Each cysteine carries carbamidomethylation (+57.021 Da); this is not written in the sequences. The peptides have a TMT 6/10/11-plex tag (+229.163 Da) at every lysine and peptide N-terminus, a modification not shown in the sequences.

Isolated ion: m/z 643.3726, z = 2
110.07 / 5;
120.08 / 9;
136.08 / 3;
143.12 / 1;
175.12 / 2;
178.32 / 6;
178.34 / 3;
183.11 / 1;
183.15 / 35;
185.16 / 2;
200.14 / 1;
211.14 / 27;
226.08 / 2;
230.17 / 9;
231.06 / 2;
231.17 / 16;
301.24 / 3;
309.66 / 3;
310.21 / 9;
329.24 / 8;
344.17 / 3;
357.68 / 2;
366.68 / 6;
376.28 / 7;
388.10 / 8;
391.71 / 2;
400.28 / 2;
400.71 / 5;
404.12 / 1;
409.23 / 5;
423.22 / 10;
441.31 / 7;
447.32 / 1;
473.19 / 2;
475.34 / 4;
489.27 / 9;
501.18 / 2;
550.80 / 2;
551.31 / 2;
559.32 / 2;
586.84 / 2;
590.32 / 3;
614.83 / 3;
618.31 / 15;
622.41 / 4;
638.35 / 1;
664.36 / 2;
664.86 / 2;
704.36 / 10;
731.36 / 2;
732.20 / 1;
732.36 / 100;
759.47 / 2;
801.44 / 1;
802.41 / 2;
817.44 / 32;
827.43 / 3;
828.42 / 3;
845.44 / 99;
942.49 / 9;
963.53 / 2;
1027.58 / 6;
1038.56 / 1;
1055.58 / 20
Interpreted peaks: [(231.17, "y_2"), (441.31, "y_4"), (329.24, "b_1"), (489.27, "b_2"), (618.31, "b_3"), (732.36, "b_4"), (845.44, "b_5"), (942.49, "b_6"), (1055.58, "b_7"), (827.43, "b_5-H2O"), (828.42, "b_5-NH3"), (301.24, "a_1"), (590.32, "a_3"), (704.36, "a_4"), (817.44, "a_5"), (1027.58, "a_7"), (183.15, "int(IP-CO)"), (211.14, "int(IP)"), (310.21, "int(PIV)"), (230.17, "tag ion")]
Best candidate: VCENIPIVL, 99%
Molecular formula: C55[13C]4H101N12[15N]O16S
Mass error: -0.6 ppm
Intensity explained: 76%
Cleavages seen: 7 of 8
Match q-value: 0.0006
Specificity: one end was not made by the enzyme
Residues the ladder does not order: V8-L9

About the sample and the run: The sample under study is from Homo sapiens. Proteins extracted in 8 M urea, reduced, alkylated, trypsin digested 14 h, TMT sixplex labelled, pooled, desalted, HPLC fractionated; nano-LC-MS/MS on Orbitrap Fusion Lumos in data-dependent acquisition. Sample details: material: cultured cells. Proteins were digested with trypsin. Fragmentation was carried out by HCD, with Orbitrap Fusion Lumos as the instrument.